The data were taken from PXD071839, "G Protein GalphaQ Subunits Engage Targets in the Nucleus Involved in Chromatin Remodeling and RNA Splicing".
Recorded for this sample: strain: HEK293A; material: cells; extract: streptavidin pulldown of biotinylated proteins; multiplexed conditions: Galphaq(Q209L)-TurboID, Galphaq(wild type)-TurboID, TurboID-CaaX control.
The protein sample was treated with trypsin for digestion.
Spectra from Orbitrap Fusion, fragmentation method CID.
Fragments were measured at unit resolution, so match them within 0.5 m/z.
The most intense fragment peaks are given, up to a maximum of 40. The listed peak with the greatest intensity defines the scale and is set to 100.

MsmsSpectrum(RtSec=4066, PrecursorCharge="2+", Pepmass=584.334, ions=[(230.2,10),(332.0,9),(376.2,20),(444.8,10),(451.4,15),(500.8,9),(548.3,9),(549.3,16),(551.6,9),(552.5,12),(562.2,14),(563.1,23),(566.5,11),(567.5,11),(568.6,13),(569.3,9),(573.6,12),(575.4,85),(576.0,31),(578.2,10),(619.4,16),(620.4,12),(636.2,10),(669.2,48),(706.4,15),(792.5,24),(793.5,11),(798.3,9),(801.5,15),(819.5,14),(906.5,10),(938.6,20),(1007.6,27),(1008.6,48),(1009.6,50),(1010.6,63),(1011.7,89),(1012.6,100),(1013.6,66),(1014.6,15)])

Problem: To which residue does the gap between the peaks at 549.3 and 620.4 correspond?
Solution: Peak-to-peak difference 71.1; matches alanine (A), residue mass 71.0.

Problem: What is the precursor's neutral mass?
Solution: First m/z − 1.00728, then × 2: 1166.653 Da.

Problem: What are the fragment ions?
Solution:
575.4  p-H2O++
792.5  y8
376.2  b1
619.4  b4
549.3  y5
801.5  b6-H2O
706.4  b5
819.5  b6
620.4  y6
793.5  y8 iso1
906.5  b7
548.3  b3

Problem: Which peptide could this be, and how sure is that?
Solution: [TMTpro]-ATAASLSSR
Confidence in the match: 0.99

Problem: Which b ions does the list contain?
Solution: b1, b3, b4, b5, b6 and b7.

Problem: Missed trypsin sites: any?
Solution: No missed sites.